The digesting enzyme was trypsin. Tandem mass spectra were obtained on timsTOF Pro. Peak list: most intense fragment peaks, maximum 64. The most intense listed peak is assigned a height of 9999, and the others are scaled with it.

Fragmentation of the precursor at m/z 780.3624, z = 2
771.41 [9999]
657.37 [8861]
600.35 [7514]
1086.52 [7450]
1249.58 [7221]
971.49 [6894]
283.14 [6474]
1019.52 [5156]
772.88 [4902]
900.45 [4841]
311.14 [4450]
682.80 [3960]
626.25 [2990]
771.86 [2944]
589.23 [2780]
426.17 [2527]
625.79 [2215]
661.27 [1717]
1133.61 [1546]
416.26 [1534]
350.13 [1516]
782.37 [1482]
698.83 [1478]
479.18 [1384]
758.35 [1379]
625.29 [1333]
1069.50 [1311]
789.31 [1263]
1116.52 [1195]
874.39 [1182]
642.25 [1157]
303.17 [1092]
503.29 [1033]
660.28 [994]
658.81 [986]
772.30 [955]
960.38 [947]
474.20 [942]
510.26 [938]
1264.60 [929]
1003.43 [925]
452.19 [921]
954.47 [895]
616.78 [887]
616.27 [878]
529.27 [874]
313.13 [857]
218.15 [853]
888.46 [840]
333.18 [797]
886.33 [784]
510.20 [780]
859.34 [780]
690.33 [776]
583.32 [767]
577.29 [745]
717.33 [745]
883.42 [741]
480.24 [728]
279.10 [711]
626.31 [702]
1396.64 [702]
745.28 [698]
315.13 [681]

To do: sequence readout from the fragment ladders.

Precursor m/z = 780.3624, charge = 2+, neutral mass = 1558.710 Da.

The y ions, taken from the C-terminus, build up from water plus a proton (19.018):
y2 303.17: +284.15 = a gap that may be Q + R (this step gives no order)
y3 416.26: +113.09 = L/I
y4 503.29: +87.03 = S
y5 600.35: +97.06 = P
y6 657.37: +57.02 = G
y7 771.41: +114.04 = N
y8 900.45: +129.04 = E
y9 971.49: +71.04 = A
y10 1086.52: +115.03 = D
y11 1249.58: +163.06 = Y
y12 1396.64: +147.06 = F
From the last y ion up to MH+: 163.08 = Y

The b ions, taken from the N-terminus, build up from a proton (1.007):
b2 311.14: +310.13 = a gap that may be F + Y (this step gives no order)
b3 474.20: +163.06 = Y
b4 589.23: +115.03 = D
b5 660.28: +71.05 = A
b6 789.31: +129.03 = E
b8 960.38: +171.07 = a gap that may be G + N (this step gives no order)

That gives YFYDAENGPSL(284.15 Da); these steps do not settle the rest. Leu and Ile weigh the same, so both are written L.

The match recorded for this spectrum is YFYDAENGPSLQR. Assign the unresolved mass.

284.15 = QR (calculated 284.160)
The peptide's calculated mass is 1558.705 Da.

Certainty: firm, 99%
Annotated peaks: y2 (303.17), y3 (416.26), y4 (503.29), y5 (600.35), y6 (657.37), y7 (771.41), y8 (900.45), y9 (971.49), y10 (1086.52), y11 (1249.58), y11++ (625.29), y12 (1396.64), y12++ (698.83), b2 (311.14), b3 (474.20), b4 (589.23), b5 (660.28), b6 (789.31), b8 (960.38), y5-NH3 (583.32), y8-NH3 (883.42), y9-NH3 (954.47), y10-NH3 (1069.50), y11-NH3++ (616.78), y12-NH3++ (690.33), b5-H2O (642.25), b7-NH3 (886.33), a2 (283.14), parent-NH3++ (771.86), internal-YD (279.10), internal-AEN (315.13), internal-YDA (350.13), internal-FYD (426.17), internal-YDAE (479.18)